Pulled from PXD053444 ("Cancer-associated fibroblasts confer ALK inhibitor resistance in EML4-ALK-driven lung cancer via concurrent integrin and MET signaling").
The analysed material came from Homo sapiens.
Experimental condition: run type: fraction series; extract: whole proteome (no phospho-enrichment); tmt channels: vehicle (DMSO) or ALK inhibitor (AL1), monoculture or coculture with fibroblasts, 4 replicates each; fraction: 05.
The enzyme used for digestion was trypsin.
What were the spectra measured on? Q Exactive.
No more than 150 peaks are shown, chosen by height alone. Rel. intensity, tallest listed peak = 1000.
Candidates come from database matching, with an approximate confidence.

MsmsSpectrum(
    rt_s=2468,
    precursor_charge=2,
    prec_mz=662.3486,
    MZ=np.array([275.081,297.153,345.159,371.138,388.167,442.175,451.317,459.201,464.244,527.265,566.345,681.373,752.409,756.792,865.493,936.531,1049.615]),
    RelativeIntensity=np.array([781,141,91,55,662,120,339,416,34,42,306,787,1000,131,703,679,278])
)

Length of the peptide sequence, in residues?
9 residues long.

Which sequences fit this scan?
NC[+57.0215]LALADDK[+304.2071]
Estimated confidence: 0.99

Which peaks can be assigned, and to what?
y4 at 752.41, y3 at 681.37, b2 at 275.08, y5 at 865.49, y6 at 936.53, b3 at 388.17, b4 at 459.20, y1 at 451.32, y2 at 566.35, y7 at 1049.62, b4-NH3 at 442.18, int C[+57.0215]LA at 345.16, b3-NH3 at 371.14

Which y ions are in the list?
y1, y2, y3, y4, y5, y6 and y7.

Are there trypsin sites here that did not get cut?
It has none.